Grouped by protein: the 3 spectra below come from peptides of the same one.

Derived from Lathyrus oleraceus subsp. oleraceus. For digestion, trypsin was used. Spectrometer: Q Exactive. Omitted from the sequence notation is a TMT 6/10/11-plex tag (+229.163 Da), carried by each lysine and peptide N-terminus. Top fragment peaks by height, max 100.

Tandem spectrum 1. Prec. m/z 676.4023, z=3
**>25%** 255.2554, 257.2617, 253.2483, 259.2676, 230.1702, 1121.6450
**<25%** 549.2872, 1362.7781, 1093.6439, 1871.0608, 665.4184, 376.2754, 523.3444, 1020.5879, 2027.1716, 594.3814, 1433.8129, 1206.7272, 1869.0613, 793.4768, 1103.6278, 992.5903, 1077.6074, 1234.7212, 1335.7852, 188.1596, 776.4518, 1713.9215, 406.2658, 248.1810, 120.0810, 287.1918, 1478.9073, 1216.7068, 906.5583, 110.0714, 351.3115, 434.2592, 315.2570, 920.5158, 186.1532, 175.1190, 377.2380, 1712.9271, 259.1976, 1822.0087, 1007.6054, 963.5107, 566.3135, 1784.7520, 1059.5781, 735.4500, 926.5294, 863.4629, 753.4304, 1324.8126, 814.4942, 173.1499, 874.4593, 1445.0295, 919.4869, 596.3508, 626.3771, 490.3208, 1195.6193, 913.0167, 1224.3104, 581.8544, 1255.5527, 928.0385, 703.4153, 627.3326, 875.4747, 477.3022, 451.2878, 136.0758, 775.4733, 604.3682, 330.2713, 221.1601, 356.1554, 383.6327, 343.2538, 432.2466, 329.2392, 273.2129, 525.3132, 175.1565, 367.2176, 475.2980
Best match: GFDKNTIQAAFK
Confidence: 98%
Peak labels: 120.0810 is imm(F), 230.1702 is intact tag, 259.1976 is a1, 287.1918 is b1, 376.2754 is y1, 406.2658 is a2, 434.2592 is b2, 523.3444 is y2, 549.2872 is b3, 594.3814 is y3, 665.4184 is y4, 776.4518 is y5-NH3, 793.4768 is y5, 992.5903 is a5, 1007.6054 is y7, 1020.5879 is b5, 1093.6439 is a6, 1103.6278 is b6-H2O, 1121.6450 is b6, 1206.7272 is a7, 1216.7068 is b7-H2O, 1234.7212 is b7, 1362.7781 is b8, 1433.8129 is b9, 1478.9073 is y9

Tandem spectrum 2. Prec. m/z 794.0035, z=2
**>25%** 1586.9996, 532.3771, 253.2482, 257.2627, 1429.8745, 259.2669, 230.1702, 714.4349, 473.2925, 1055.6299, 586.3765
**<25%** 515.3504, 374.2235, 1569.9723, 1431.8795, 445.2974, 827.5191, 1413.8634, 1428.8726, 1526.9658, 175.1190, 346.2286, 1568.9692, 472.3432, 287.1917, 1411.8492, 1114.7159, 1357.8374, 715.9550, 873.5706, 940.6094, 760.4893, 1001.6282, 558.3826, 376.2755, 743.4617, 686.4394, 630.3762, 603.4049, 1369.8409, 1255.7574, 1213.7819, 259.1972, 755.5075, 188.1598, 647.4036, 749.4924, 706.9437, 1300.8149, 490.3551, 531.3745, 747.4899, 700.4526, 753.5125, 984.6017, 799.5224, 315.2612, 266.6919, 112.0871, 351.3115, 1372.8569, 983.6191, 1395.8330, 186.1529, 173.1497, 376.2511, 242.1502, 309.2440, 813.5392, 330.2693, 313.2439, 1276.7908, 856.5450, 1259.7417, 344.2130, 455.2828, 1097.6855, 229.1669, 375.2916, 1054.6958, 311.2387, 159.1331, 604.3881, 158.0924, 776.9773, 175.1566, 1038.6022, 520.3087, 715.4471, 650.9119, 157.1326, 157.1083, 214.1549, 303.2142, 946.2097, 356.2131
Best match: GSVLQILDKR
Confidence: 99%
Peak labels: 112.0871 is imm(R-NH3), 157.1083 is y1-H2O, 158.0924 is y1-NH3, 175.1190 is y1, 230.1702 is intact tag, 259.1972 is a1, 287.1917 is b1, 346.2286 is a2, 356.2131 is b2-H2O, 374.2235 is b2, 445.2974 is a3, 455.2828 is b3-H2O, 473.2925 is b3, 515.3504 is y2-NH3, 532.3771 is y2, 558.3826 is a4, 586.3765 is b4, 630.3762 is y3-NH3, 647.4036 is y3, 650.9119 is y9++, 686.4394 is a5, 706.9437 is b9++, 714.4349 is b5, 743.4617 is y4-NH3, 760.4893 is y4, 799.5224 is a6, 827.5191 is b6, 856.5450 is y5-NH3, 873.5706 is y5, 940.6094 is b7, 983.6191 is y6-H2O, 984.6017 is y6-NH3, 1001.6282 is y6, 1038.6022 is b8-NH3, 1055.6299 is b8, 1097.6855 is y7-NH3, 1114.7159 is y7, 1213.7819 is y8, 1300.8149 is y9, 1586.9996 is prec

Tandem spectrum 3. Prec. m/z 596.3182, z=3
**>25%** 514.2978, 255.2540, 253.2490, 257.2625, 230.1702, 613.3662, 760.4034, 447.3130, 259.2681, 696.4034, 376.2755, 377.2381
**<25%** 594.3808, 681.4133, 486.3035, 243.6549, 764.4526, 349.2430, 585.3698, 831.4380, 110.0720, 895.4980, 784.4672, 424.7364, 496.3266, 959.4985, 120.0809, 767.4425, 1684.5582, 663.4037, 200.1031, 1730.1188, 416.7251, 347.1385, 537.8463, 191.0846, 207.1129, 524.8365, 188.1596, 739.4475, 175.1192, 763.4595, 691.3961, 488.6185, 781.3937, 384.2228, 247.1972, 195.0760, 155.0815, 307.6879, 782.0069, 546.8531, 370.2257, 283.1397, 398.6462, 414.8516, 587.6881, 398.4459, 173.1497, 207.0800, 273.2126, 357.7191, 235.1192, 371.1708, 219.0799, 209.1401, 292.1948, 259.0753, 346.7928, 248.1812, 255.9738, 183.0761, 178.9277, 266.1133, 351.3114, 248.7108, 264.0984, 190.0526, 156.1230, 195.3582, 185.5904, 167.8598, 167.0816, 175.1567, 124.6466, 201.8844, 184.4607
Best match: FHVM[+15.9949]AQM[+15.9949]SFAK
Confidence: 99%
Peak labels: 110.0720 is imm(H), 120.0809 is imm(F), 191.0846 is M[+15.9949]A-CO internal, 200.1031 is AQ internal, 219.0799 is M[+15.9949]A internal, 230.1702 is intact tag, 347.1385 is M[+15.9949]AQ internal, 349.2430 is a1, 376.2755 is y1, 377.2381 is b1, 447.3130 is y2, 486.3035 is a2, 514.2978 is b2, 585.3698 is a3, 594.3808 is y3, 613.3662 is b3, 663.4037 is y4-H2O, 681.4133 is y4, 696.4034 is b4-CH4SO, 760.4034 is b4, 764.4526 is y5-CH4SO, 767.4425 is b5-CH4SO, 831.4380 is b5, 895.4980 is b6-CH4SO, 959.4985 is b6

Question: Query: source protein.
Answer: Cupin type-1 domain-containing protein (KIW84_024656, A0A9D5BCZ9, Pisum sativum).

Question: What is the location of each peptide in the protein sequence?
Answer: GFDKNTIQAAFK (180-191), FHVMAQMSFAK (341-351), GSVLQILDKR (375-384).

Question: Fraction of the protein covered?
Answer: 33 of 822 residues covered (4%).